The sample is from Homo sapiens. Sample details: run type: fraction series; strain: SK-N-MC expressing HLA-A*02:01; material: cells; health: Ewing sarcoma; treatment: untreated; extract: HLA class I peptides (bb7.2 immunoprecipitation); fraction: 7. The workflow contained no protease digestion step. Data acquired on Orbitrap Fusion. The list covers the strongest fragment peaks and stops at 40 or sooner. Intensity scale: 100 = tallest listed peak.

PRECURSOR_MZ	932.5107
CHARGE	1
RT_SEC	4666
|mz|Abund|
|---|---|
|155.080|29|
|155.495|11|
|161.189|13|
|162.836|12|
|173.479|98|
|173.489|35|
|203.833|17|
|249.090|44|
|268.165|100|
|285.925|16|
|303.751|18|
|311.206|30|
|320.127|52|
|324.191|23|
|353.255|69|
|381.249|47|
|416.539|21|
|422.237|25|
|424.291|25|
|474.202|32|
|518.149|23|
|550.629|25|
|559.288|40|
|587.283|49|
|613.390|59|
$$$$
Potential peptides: {"TM[Oxidation]APGLITL": "near certain, 99%"}
Molecular formula: C41H73N9O13S; Calculated mass: 931.5049 Da; Precursor mass error: -1.5 ppm; Bonds covered: 4 of 8
Peak labels:
ion	m/z
b2	249.090
PGL internal	268.165
b3	320.127
PGLI internal	381.249
b5	474.202
a6	559.288
b6	587.283
y6	613.390